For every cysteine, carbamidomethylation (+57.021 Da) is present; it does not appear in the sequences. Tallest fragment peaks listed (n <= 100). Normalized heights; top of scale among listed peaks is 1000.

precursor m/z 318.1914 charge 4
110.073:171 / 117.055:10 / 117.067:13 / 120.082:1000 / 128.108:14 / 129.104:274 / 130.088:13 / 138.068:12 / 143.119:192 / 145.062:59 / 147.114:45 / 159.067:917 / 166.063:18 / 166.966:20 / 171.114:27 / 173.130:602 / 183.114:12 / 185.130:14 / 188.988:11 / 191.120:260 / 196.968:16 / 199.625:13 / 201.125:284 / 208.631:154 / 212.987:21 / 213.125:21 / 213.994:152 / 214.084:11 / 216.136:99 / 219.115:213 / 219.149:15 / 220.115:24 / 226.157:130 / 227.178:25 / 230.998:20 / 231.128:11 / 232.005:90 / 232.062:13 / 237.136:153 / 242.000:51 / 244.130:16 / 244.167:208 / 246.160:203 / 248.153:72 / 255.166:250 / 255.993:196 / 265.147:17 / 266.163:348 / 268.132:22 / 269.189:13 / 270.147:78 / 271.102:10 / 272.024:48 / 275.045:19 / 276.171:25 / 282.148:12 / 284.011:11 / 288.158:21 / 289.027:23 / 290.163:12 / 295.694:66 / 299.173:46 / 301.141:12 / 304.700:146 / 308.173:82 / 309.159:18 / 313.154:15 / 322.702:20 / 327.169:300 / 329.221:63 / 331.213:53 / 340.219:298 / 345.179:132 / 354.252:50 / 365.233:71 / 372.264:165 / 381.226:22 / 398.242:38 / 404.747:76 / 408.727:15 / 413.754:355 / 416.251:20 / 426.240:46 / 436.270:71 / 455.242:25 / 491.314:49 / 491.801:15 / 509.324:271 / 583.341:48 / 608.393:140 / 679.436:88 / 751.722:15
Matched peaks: 147.114 -> y1; 244.167 -> y2; 372.264 -> y3; 509.324 -> y4; 255.166 -> y4++; 608.393 -> y5; 304.700 -> y5++; 679.436 -> y6; 340.219 -> y6++; 413.754 -> y7++; 276.171 -> y7+++; 491.801 -> y9++; 201.125 -> b2; 288.158 -> b3; 345.179 -> b4; 129.104 -> y1-H2O; 130.088 -> y1-NH3; 226.157 -> y2-H2O; 354.252 -> y3-H2O; 491.314 -> y4-H2O; 583.341 -> y11-NH3++; 183.114 -> b2-H2O; 270.147 -> b3-H2O; 327.169 -> b4-H2O; 426.240 -> b5-H2O; 173.130 -> a2; 117.067 -> internal SG-CO; 143.119 -> internal AV-CO; 145.062 -> internal SG; 171.114 -> internal AV; 191.120 -> internal FA-CO; 219.115 -> internal FA; 237.136 -> internal VH; 244.130 -> internal SGV; 266.163 -> internal HK; 308.173 -> internal AVH; 365.233 -> internal VHK; 436.270 -> internal AVHK; 455.242 -> internal FAVH; 110.073 -> immonium H; 120.082 -> immonium F
Candidate sequences:
1) SLSGVFAVHKPK, firm
Modified residues: none | Elemental formula: C59H96N16O15 | Matched intensity: 70% | Bonds covered: 10 of 11 | Protein match: Pseudouridylate synthase TRUB1 (TRUB1, Q8WWH5) | Location: 67-78 | Order not fixed by the main ion series: S1-L2

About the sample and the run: The biological source of the sample is Homo sapiens. The experiment used HCD for fragmentation.